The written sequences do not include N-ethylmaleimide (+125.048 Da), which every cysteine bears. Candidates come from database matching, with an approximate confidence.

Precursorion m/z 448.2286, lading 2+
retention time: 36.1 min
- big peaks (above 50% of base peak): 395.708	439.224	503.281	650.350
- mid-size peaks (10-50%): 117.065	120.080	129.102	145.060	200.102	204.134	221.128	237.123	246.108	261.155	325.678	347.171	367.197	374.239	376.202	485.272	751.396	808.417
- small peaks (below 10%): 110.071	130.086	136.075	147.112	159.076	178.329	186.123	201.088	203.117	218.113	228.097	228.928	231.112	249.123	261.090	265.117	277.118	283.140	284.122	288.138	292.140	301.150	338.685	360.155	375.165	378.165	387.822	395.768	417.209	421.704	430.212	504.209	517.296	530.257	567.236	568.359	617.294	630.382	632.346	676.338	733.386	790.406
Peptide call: SGTFELGGK (0.99)
Molecular formula: C39H62N10O14 | Theoretical neutral mass: 894.4447 Da | Mass error: -2.3 ppm | Intensity explained: 84% | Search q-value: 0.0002 | Taxon: Rhodotorula toruloides
Matched peaks: 650.350 (y6); 439.224 (parent-H2O++); 395.708 (y8-H2O++); 503.281 (y5); 374.239 (y4); 367.197 (y7-H2O++); 751.396 (y7); 261.155 (y3); 808.417 (y8); 145.060 (b2); 221.128 (internal-TF-CO); 325.678 (y6++); 120.080 (imm F); 246.108 (b3); 485.272 (y5-H2O); 117.065 (a2); 376.202 (y7++); 129.102 (y1-H2O); 204.134 (y2); 147.112 (y1); 231.112 (internal-TF-H2O); 249.123 (internal-TF); 228.097 (b3-H2O); 790.406 (y8-H2O); 277.118 (internal-FE); 504.209 (b5-H2O); 218.113 (a3); 186.123 (y2-H2O); 375.165 (b4-H2O); 130.086 (y1-NH3); 733.386 (y7-H2O); 159.076 (internal-GT); 360.155 (internal-TFE-H2O); 617.294 (b6-H2O); 378.165 (internal-TFE)

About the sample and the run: The study's record names Yarrowia lipolytica and Rhodotorula toruloides. Proteolytic enzyme: trypsin. Fragmentation mode: HCD.